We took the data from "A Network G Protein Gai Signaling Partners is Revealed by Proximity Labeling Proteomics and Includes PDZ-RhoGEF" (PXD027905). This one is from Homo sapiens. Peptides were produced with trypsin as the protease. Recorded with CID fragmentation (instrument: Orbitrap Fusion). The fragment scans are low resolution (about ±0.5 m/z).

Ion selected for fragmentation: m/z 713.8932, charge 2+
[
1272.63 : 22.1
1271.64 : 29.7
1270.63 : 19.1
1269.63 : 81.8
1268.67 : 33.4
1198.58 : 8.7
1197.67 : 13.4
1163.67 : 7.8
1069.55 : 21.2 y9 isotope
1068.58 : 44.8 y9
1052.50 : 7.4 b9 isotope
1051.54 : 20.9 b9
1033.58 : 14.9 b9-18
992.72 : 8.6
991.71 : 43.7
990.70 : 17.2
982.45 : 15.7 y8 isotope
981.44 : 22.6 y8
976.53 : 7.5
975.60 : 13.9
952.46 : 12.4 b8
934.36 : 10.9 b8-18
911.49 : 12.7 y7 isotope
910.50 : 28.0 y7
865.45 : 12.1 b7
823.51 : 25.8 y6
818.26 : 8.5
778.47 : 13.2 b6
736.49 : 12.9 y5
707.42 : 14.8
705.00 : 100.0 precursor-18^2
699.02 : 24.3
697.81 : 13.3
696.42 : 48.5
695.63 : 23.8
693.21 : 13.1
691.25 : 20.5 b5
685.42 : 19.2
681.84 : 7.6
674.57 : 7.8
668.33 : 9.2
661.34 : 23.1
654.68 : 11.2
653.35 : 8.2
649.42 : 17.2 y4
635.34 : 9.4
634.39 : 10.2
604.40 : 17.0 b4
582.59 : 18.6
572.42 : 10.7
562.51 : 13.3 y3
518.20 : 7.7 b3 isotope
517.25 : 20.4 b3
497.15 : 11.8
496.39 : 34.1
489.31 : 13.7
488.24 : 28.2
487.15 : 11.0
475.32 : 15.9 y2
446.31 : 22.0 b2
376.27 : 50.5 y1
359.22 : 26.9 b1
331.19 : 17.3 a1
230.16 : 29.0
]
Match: [TMT6plex]-ESASSSSSVK[TMT6plex]
How sure: 99%
Mods: a TMT 6/10/11-plex tag on the N-terminus and a TMT 6/10/11-plex tag on K10
Chemical formula: C53[13C]8H105N13[15N]2O23
Theoretical neutral mass: 1425.7717 Da
Precursor mass error: +0.1 ppm
Matched intensity: 46%
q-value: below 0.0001
Species: Homo sapiens
Neutral mass: 1425.772 Da